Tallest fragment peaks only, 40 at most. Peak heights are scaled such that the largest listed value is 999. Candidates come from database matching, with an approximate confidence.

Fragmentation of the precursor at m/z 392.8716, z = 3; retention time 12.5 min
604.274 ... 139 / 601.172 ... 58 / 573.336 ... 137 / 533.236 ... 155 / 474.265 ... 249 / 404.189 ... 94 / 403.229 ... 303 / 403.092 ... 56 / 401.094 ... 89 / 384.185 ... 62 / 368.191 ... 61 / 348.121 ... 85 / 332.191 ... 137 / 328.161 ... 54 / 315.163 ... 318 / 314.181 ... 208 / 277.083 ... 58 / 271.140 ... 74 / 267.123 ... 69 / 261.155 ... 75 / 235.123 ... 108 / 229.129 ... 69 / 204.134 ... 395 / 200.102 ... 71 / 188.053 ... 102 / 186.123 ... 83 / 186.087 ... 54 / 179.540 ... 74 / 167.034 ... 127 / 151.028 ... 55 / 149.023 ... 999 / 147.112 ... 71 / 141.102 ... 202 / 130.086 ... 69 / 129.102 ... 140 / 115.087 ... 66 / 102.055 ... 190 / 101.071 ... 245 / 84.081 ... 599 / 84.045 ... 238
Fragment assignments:
147.112  y1 +K
204.134  y2 +G
332.191  y3 +Q
403.229  y4 +A
474.265  y5 +A
573.336  y6 +V
186.123  b1 +[+57.0215]-K
533.236  b4 +AM[+15.9949]E
267.123  b4²⁺
604.274  b5 +A
129.102  y1-H2O
130.086  y1-NH3
314.181  y3-H2O
315.163  y3-NH3
271.140  int AAQ
328.161  int AAQG
348.121  int AM[+15.9949]E
84.045  imm. E-H2O
84.081  imm. K-NH3
101.071  imm. Q
102.055  imm. E
Proposed peptide: [+57.0215]-KAM[+15.9949]EAVAAQGK
Match probability: 60%
Close rivals: K[+57.0215]AM[+15.9949]EAVAAQGK (25%)
Localization is not certain.
Measured neutral mass: 1175.593 Da

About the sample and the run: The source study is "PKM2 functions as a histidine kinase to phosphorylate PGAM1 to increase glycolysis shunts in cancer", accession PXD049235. Source species: Homo sapiens. Recorded for this sample: strain: A549; material: cells; extract: PGAM1 immunoprecipitate, in-gel digest. The enzyme used for digestion was trypsin. Instrument used: Q Exactive HF. Fragmentation used: HCD.